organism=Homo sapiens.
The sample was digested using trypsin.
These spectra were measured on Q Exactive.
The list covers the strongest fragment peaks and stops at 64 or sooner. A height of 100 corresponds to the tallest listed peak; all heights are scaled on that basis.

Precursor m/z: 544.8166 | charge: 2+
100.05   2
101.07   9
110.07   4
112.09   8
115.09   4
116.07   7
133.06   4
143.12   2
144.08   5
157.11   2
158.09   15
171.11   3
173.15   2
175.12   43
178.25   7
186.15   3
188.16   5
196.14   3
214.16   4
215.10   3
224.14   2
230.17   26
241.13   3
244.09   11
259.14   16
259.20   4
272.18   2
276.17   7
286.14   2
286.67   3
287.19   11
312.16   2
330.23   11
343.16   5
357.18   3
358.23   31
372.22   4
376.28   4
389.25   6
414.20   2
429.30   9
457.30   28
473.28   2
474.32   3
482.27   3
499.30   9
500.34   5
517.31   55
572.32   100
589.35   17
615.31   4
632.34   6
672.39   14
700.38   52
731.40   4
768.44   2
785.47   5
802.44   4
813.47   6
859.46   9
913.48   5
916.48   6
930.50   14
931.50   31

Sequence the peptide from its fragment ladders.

The precursor has m/z 544.8166 and charge 2+, which gives a neutral mass of 1087.619 Da.

The y ions, taken from the C-terminus, build up from water plus a proton (19.018):
y1 175.12: +156.10 = R
y2 276.17: +101.05 = T
y3 389.25: +113.08 = L/I
y4 517.31: +128.06 = Q
y5 632.34: +115.03 = D
y6 731.40: +99.06 = V
y7 802.44: +71.04 = A
From the last y ion to the intact peptide (MH+): 286.19 = G with the terminal +229.16

b ladder as read from the N-terminus, with a proton (1.007) as the base:
b1 287.19: +286.18 = G with the terminal +229.16
b2 358.23: +71.04 = A
b3 457.30: +99.07 = V
b4 572.32: +115.02 = D
b5 700.38: +128.06 = Q
b6 813.47: +113.09 = L/I
Last b ion to MH+ minus water: 257.15 = maybe R + T; order not shown

The matched sequence, (tmt)-GAVDQLTR, has a theoretical mass of 1087.619 Da. The mass differences alone cannot distinguish L from I.

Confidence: 99%
Peak identities:
m/z 101.07: immonium Q
m/z 112.09: immonium R-NH3
m/z 143.12: AV-CO internal
m/z 157.11: y1-H2O
m/z 158.09: y1-NH3
m/z 171.11: AV internal
m/z 175.12: y1
m/z 215.10: VD internal
m/z 230.17: tag ion
m/z 244.09: DQ internal
m/z 259.14: y2-NH3
m/z 259.20: a1
m/z 276.17: y2
m/z 286.14: AVD internal
m/z 287.19: b1
m/z 330.23: a2
m/z 343.16: VDQ internal
m/z 357.18: DQL internal
m/z 358.23: b2
m/z 372.22: y3-NH3
m/z 389.25: y3
m/z 414.20: AVDQ internal
m/z 429.30: a3
m/z 457.30: b3
m/z 499.30: y4-H2O
m/z 517.31: y4
m/z 572.32: b4
m/z 615.31: y5-NH3
m/z 632.34: y5
m/z 672.39: a5
m/z 700.38: b5
m/z 731.40: y6
m/z 785.47: a6
m/z 802.44: y7
m/z 813.47: b6